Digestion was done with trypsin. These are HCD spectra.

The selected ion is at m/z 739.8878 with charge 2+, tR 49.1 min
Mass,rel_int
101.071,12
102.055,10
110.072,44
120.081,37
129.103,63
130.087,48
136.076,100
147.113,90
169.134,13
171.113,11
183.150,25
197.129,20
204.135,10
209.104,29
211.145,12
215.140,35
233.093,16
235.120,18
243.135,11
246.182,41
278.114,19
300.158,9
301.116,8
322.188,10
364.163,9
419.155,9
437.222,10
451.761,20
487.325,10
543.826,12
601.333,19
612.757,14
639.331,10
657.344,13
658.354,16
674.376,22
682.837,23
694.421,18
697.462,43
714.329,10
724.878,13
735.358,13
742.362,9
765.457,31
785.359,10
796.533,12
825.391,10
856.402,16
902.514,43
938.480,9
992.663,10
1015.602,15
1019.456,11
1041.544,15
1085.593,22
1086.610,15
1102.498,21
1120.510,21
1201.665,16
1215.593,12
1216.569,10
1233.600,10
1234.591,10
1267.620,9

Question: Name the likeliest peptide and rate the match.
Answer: YNN[+0.9840]AIHAAYTIVK (0.99)

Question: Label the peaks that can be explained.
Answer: 147.11 (y1), 246.18 (y2), 694.42 (y6), 765.46 (y7), 902.51 (y8), 451.76 (y8++), 1015.60 (y9), 543.83 (y10++), 1201.67 (y11), 601.33 (y11++), 658.35 (y12++), 278.11 (b2), 714.33 (b6), 785.36 (b7), 856.40 (b8), 1019.46 (b9), 1120.51 (b10), 1233.60 (b11), 129.10 (y1-H2O), 130.09 (y1-NH3), 1102.50 (b10-H2O), 1215.59 (b11-H2O), 1216.57 (b11-NH3), 197.13 (internal TI-H2O), 209.10 (internal HA), 215.14 (internal TI), 300.16 (internal N[+0.9840]AI), 301.12 (internal NN[+0.9840]A), 322.19 (internal AIH), 110.07 (imm(H)), 136.08 (imm(Y))

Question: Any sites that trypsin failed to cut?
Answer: It has none.

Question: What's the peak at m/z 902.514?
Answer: m/z 902.514, ion y8, the last 8 residues (HAAYTIVK), charge 1+.

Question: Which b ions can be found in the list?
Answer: b2, b6, b7, b8, b9, b10 and b11.

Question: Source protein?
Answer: Succinate/fumarate mitochondrial transporter (SFC1, P33303), residues 155 to 167.